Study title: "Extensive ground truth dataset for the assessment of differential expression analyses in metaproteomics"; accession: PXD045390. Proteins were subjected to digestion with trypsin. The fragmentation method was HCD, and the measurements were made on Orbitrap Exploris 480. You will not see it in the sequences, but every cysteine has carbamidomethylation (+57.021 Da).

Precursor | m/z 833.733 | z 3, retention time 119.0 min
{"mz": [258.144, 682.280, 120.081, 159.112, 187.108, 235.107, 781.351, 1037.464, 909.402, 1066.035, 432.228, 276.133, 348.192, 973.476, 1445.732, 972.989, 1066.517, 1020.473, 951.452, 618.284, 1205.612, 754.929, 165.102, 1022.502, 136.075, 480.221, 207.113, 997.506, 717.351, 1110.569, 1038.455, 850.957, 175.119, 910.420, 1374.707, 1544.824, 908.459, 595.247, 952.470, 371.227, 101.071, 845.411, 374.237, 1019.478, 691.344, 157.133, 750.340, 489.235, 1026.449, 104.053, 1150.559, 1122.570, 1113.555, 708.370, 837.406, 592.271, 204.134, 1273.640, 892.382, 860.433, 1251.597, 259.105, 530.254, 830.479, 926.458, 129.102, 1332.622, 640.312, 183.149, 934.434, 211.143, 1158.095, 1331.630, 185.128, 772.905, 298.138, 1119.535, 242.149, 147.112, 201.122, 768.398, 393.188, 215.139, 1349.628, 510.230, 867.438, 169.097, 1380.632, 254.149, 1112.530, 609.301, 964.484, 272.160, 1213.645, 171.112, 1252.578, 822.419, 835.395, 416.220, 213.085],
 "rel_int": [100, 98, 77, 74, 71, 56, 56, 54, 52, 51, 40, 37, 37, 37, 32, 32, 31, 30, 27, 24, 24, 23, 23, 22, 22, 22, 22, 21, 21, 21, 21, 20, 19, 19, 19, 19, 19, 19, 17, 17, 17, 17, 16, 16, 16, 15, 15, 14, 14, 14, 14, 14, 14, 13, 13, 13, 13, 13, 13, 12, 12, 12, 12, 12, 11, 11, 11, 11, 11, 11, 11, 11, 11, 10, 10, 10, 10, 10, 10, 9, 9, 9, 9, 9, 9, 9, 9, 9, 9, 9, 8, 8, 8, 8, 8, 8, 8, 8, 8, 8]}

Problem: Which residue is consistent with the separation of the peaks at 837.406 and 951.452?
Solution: The gap is 114.046, which matches asparagine (N), residue mass 114.043.

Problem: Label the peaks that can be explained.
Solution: 175.119 = y1 +R | 393.188 = y3 +AM[+15.9949] | 480.221 = y4 +S | 595.247 = y5 +D | 682.280 = y6 +S | 781.351 = y7 +V | 909.402 = y8 +Q | 1037.464 = y9 +Q | 1150.559 = y10 +L | 1251.597 = y11 +T | 1380.632 = y12 +E | 235.107 = b2 +AY | 348.192 = b3 +L | 609.301 = b5 +FN | 708.370 = b6 +V | 837.406 = b7 +E | 951.452 = b8 +N | 1119.535 = b10 +PA | 1349.628 = b12 +ET | 618.284 = y6-CH4SO | 717.351 = y7-CH4SO | 845.411 = y8-CH4SO | 892.382 = y8-NH3 | 510.230 = y9-H2O++ | 592.271 = b5-NH3 | 691.344 = b6-NH3 | 934.434 = b8-NH3 | 1331.630 = b12-H2O | 1332.622 = b12-NH3 | 207.113 = a2 | 298.138 = int. PAE | 101.071 = immonium Q | 104.053 = immonium M | 120.081 = immonium F | 136.075 = immonium Y

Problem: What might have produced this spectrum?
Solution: AYLFNVENPAETLQQVSDSAM[+15.9949]R
Assignment confidence: 99%
Other contenders: none

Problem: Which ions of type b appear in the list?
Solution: b2, b3, b5, b6, b7, b8, b10 and b12.

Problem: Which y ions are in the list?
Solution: y1, y3, y4, y5, y6, y7, y8, y9, y10, y11 and y12.

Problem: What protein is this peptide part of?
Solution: Protein HflK (hflK, Q1ME84, Rhizobium johnstonii), residues 166 to 187; number of other genes with the same peptide: 3.